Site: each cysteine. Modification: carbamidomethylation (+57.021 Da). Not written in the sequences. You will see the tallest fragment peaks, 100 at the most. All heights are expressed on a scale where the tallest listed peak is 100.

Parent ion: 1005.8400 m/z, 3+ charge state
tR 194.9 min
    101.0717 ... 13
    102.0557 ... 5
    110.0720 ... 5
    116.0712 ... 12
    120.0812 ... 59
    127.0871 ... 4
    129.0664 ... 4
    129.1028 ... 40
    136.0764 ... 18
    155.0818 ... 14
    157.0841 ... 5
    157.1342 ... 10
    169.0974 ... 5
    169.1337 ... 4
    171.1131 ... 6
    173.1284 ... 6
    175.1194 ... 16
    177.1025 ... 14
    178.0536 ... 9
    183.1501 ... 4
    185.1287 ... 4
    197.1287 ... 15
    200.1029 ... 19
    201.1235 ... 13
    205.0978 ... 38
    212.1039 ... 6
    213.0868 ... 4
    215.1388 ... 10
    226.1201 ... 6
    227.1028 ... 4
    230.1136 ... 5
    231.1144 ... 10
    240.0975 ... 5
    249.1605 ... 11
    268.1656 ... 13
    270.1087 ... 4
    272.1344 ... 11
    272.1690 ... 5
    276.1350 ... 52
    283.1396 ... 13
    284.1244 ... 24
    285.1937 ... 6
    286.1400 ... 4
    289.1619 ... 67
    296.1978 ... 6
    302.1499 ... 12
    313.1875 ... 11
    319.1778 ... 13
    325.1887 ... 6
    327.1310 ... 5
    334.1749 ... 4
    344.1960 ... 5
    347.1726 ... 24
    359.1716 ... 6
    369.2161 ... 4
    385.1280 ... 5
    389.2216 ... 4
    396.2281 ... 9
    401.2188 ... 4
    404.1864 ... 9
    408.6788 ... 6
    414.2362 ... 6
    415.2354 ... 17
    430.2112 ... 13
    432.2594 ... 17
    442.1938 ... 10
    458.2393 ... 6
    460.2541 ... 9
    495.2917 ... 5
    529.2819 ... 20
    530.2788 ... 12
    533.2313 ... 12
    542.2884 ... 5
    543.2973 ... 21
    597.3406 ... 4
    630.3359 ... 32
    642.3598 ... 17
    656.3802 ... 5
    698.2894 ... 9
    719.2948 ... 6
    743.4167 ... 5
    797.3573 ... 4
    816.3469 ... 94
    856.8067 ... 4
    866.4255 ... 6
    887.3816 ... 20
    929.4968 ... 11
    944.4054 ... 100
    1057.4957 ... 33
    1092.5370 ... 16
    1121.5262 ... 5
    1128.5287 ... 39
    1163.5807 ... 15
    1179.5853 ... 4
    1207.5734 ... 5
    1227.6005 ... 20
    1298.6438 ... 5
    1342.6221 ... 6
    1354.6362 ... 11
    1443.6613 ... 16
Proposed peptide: FGAALTVLGDVNGDKLTDVAIGAPGEEDNR via the M+1 peak
How sure: 85%
Modified residues: none; Chemical formula: C129H208N36O47; Theoretical neutral mass: 3013.4993 Da; Share of listed intensity explained: 66%; Cleavages seen: 18 of 29; Taxon: Homo sapiens; Measured neutral mass: 3014.498 Da (M+1 peak)
Peak annotations: 101.07 internal-GA-CO, 102.06 imm. E, 120.08 imm. F, 127.09 internal-PG-CO, 129.07 internal-GA, 155.08 internal-PG, 157.13 internal-AL-CO, 169.10 internal-AP, 171.11 internal-LG, 173.13 internal-TV-CO, 175.12 y1, 177.10 a2, 185.13 internal-AL, 197.13 internal-LT-H2O, 200.10 internal-GAA, 201.12 internal-TV, 205.10 b2, 215.14 internal-LT, 226.12 internal-GAP, 272.13 y2-NH3, 276.14 b3, 283.14 internal-GAPG, 284.12 internal-PGE, 286.14 internal-LGD, 289.16 y2, 313.19 internal-GAAL, 319.18 a4, 347.17 b4, 404.19 y3, 408.68 y7²⁺, 414.24 internal-GDKL, 432.26 a5, 460.25 b5, 533.23 y4, 543.30 b6-H2O, 642.36 b7-H2O, 719.29 y6, 816.35 y7, 887.38 y8, 944.41 y9, 1057.50 y10, 1121.53 y22²⁺, 1128.53 y11, 1227.60 y12, 1342.62 y13, 1443.66 y14

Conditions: The sample was obtained from Homo sapiens. Recorded for this sample: material: peripheral blood mononuclear cells; treatment: inflammatory stimulation; extract: cytoplasmic protein fraction; method: Q Exactive, shotgun LC-MS/MS. Protease: trypsin. The fragments were produced by HCD.